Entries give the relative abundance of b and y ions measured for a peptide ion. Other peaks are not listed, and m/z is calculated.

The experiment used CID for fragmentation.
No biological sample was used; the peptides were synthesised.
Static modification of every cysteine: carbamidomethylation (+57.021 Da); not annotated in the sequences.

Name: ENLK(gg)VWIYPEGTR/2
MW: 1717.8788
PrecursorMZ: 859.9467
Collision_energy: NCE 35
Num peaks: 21
333.188 40 y3
357.177 10 b3
462.231 10 y4
559.283 709 y5
580.809 130 b8++
599.315 50 b4
629.335 10 b9++
681.862 80 y10++
698.383 160 b5
722.347 929 y6
738.404 130 y11++
795.425 40 y12++
835.431 330 y7
884.462 50 b6
997.547 290 b7
1021.510 999 y8
1120.579 430 y9
1160.610 260 b8
1362.716 50 y10
1386.705 20 b10
1589.844 10 y12

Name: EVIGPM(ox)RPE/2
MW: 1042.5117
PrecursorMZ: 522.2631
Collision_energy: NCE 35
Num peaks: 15
229.118 100 b2
245.113 80 y2
323.155 110 y5++
342.202 70 b3
351.666 430 y6++
399.224 50 b4
401.214 80 y3
408.208 999 y7++
448.737 20 b8++
457.742 20 y8++
548.250 10 y4
645.302 150 y5
702.324 509 y6
799.413 30 b7
815.408 70 y7

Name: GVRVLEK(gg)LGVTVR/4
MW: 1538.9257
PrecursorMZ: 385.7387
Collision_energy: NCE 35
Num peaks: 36
157.097 100 b2
175.119 80 y1
188.121 250 y3++
206.637 10 b4++
237.655 70 y4++
263.179 310 b5++
266.166 40 y5++
274.187 290 y2
299.515 50 b7+++
313.198 210 b3
322.708 110 y6++
327.700 320 b6++
337.210 180 b8+++
339.201 30 y8+++
356.217 200 b9+++
375.235 999 y3
376.896 280 y9+++
389.240 30 b10+++
412.267 100 b4
422.922 80 b11+++
443.777 240 y7++
448.769 180 b7++
455.945 390 b12+++
461.953 789 y11+++
474.303 110 y4
494.975 30 y12+++
505.311 270 b8++
508.298 599 y8++
525.351 160 b5
531.325 190 y5
533.822 330 b9++
564.840 40 y9++
583.356 380 b10++
633.880 20 b11++
644.409 20 y6
654.393 100 b6

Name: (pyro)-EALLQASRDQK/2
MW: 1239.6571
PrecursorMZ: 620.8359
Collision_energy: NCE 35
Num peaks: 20
275.171 150 y2
296.160 70 b3
390.198 40 y3
409.245 190 b4
416.717 80 y7++
426.240 30 b8++
473.259 120 y8++
529.801 80 y9++
537.303 80 b5
546.299 90 y4
547.783 30 b10++
608.340 120 b6
633.331 220 y5
695.372 10 b7
704.369 549 y6
832.427 270 y7
851.473 80 b8
945.511 30 y8
966.500 999 b9
1094.559 180 b10

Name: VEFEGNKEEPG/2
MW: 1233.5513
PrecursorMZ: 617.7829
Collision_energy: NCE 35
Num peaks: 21
173.092 10 y2
229.118 50 b2
302.135 20 y3
376.187 30 b3
431.177 10 y4
467.219 20 b8++
503.727 170 y9++
505.229 50 b4
531.741 70 b9++
559.272 40 y5
562.251 40 b5
568.249 60 y10++
580.267 90 b10++
673.315 40 y6
676.294 20 b6
730.337 150 y7
804.389 40 b7
859.379 60 y8
933.431 80 b8
1006.448 160 y9
1062.474 999 b9

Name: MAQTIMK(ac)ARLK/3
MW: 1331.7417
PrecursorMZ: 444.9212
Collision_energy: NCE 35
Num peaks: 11
203.085 70 b2
331.143 20 b3
394.744 30 y6++
416.298 10 y3
432.191 10 b4
451.286 10 y7++
501.810 190 y8++
545.275 10 b5
565.839 779 y9++
593.825 20 b10++
601.358 999 y10++

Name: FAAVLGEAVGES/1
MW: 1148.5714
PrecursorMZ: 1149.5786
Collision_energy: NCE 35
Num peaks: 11
502.302 20 b5
559.324 40 b6
648.284 40 y7
688.366 100 b7
759.404 280 b8
761.368 80 y8
858.472 569 b9
860.436 50 y9
915.493 190 b10
931.473 80 y10
1044.536 999 b11